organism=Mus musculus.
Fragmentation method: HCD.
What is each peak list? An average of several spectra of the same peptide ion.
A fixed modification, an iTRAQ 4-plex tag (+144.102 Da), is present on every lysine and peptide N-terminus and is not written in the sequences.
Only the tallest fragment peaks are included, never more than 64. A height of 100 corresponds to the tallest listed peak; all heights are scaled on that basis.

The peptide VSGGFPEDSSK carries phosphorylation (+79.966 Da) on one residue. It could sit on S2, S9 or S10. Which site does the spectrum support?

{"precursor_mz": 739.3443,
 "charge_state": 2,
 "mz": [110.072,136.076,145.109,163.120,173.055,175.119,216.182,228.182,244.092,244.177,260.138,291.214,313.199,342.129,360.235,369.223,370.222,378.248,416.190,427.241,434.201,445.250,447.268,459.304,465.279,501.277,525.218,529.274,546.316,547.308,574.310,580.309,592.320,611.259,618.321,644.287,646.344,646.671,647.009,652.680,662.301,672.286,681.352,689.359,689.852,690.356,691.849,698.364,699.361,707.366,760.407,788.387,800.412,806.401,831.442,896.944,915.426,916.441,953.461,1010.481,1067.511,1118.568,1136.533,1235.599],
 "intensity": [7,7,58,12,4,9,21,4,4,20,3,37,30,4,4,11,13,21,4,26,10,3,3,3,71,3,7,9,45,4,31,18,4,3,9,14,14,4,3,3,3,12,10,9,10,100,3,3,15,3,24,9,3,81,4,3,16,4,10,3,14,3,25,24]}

The ion evidence from y3 at 465.279, y4 at 580.309 and y6 at 806.401 matches a modified S2 and not a modification on S9. Putting the modification on S2 matches y2 at 378.248, y3 at 465.279 and y6 at 806.401; putting it on S10 does not. The modification sits at S2, so the peptide is VS[+79.9663]GGFPEDSSK.

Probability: 0.99
Marked peaks:
145.109 cleaved tag
216.182 a1
244.177 b1
291.214 y1
313.199 b2-98
342.129 int. PED
360.235 y2-18
370.222 b3-98
378.248 y2
427.241 b4-98
447.268 y3-18
465.279 y3
525.218 b4
574.310 b5-98
580.309 y4
644.287 a5
672.286 b5
690.356 parent-98^2+
788.387 y6-18
800.412 b7-98
806.401 y6
915.426 b8-98
916.441 b8-98 isotope
953.461 y7
1010.481 y8
1067.511 y9
1136.533 y10-98